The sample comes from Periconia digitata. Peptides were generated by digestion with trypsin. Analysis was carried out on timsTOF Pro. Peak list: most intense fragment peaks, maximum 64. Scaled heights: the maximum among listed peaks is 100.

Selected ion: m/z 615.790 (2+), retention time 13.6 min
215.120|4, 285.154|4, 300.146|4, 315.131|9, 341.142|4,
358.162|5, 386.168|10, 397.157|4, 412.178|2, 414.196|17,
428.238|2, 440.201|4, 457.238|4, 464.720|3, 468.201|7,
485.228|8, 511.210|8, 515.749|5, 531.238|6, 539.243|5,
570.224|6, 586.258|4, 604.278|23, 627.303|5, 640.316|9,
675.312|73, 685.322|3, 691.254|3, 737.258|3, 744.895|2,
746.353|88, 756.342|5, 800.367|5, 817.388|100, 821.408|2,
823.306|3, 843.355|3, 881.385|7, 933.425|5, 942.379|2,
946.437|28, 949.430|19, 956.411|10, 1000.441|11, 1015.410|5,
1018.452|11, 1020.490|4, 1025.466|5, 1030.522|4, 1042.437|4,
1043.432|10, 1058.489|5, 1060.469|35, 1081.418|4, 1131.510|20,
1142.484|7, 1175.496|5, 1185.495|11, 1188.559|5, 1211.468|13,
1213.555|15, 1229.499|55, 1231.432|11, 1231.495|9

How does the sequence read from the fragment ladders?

Neutral mass 1229.565 Da (precursor m/z 615.790, 2+).

Series: y; read from: C-terminus; start: water plus a proton (19.018):
y ion 604.278: +585.260 = an unread stretch
y ion 675.312: +71.034 = A
y ion 746.353: +71.041 = A
y ion 817.388: +71.035 = A
y ion 946.437: +129.049 = E
y ion 1060.469: +114.032 = N
y ion 1131.510: +71.041 = A
From the last y ion to the whole peptide (MH+): 99.06 = V

The b ladder begins at 1.007 (a proton) and is read from the N-terminus:
b ion 285.154: +284.147 = possibly F + H, or Q + R (order not shown)
b ion 414.196: +129.042 = E
b ion 485.228: +71.032 = A
b ion 627.303: +142.075 = a gap consistent with A + A
b ion 756.342: +129.039 = E
Last b -> MH+ - H2O (whole peptide): 456.22 = an unread stretch

These singly charged ions give only part of the sequence: VANEAAAE[456.22].

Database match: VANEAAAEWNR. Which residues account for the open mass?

WNR accounts for the 456.22 gap (calc. 456.223).
The whole peptide comes to 1229.579 Da, against 1229.565 measured.

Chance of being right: 99%
Peaks accounted for:
- b3, 285.15
- b4, 414.20
- a5, 457.24
- y8-H2O(2+), 464.72
- b5-NH3, 468.20
- b5, 485.23
- b6-NH3, 539.24
- y4-H2O, 586.26
- y4, 604.28
- b7, 627.30
- y5, 675.31
- y6, 746.35
- b8, 756.34
- y7-NH3, 800.37
- y7, 817.39
- y8, 946.44
- y9-NH3, 1043.43
- y9, 1060.47
- y10, 1131.51